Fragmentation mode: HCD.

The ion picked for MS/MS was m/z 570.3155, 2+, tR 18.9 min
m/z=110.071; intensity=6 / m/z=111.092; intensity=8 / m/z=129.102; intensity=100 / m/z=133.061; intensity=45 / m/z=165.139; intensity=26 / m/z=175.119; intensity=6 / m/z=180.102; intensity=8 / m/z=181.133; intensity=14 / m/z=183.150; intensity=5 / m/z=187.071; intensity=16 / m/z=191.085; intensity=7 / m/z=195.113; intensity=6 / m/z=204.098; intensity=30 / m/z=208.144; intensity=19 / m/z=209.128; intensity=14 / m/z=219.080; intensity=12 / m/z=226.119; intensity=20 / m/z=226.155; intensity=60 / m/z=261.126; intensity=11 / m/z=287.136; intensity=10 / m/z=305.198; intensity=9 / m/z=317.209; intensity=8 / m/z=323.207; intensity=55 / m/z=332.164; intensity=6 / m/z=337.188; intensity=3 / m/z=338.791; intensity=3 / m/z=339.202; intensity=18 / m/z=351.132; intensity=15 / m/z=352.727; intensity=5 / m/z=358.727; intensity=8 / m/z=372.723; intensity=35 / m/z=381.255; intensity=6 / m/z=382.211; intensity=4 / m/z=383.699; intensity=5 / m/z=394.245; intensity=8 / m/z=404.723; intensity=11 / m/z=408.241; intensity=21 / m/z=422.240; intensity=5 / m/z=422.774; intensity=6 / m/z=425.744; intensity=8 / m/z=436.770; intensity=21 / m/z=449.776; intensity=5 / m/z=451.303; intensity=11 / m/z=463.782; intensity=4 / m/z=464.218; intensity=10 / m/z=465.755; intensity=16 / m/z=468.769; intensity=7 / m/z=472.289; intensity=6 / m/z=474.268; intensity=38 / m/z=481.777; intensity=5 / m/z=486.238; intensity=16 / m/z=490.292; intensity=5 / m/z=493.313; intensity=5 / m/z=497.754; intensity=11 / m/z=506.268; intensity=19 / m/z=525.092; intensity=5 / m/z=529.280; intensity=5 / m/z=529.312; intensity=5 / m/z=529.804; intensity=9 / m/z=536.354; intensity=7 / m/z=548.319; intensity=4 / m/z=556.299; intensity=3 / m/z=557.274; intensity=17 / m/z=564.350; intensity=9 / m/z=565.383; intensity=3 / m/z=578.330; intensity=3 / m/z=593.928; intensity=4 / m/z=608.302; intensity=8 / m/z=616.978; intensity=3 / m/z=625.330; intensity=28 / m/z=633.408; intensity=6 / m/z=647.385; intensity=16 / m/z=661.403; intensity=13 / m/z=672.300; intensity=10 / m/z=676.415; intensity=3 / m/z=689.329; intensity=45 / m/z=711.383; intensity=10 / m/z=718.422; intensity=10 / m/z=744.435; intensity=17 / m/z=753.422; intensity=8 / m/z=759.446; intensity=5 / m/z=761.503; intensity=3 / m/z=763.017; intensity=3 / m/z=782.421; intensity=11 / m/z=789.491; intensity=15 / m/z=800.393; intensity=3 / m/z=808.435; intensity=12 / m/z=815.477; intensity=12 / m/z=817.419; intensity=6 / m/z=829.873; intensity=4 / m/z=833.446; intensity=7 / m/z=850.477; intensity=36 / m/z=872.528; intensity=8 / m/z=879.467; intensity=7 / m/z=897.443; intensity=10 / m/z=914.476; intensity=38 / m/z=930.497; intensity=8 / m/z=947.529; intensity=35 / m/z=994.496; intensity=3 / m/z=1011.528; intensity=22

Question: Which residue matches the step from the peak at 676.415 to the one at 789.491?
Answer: Observed difference: 113.076. Matching residue: leucine or isoleucine (L/I). Residue mass: 113.084.

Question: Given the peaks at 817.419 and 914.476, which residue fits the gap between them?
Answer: The spacing of 97.057 matches proline (P), whose residue mass is 97.053.

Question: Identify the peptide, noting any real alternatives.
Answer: KPPKPQLM[Oxidation]AN
Reliability: very strong

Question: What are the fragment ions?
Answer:
y1	133.061
y2	204.098
y3	351.132
y4	464.218
y6	689.329
y7	817.419
y8	914.476
y9	1011.528
y9(2+)	506.268
b2	226.155
b3	323.207
b4	451.303
b6	676.415
b7	789.491
b8(2+)	468.769
y2-NH3	187.071
y3-CH4SO	287.136
y6-CH4SO	625.330
y6-NH3	672.300
y7-CH4SO	753.422
y7-NH3	800.393
y8-CH4SO	850.477
y8-NH3	897.443
y9-CH4SO	947.529
y9-NH3	994.496
y9-CH4SO(2+)	474.268
y9-NH3(2+)	497.754
b2-H2O	208.144
b2-NH3	209.128
b3-H2O	305.198
b8-CH4SO	872.528
a7	761.503
internal-LM[Oxidation]A	332.164
internal-PQL	339.202
internal-PQLM[Oxidation]	486.238
internal-PPKPQ	548.319
internal-PQLM[Oxidation]A	557.274
internal-PKPQL	564.350
internal-PPKPQL	661.403
internal-PKPQLM[Oxidation]	711.383

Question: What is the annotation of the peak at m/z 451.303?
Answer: The ion observed at m/z 451.303 is b4. It represents the first 4 residues (KPPK), charge 1+.

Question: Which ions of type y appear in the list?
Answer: y1, y2, y3, y4, y6, y7, y8 and y9.

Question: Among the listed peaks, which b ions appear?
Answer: b2, b3, b4, b6, b7 and b8.

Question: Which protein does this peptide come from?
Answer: Eukaryotic translation initiation factor 3 subunit A (EIF3A, Q14152), residues 265 to 274.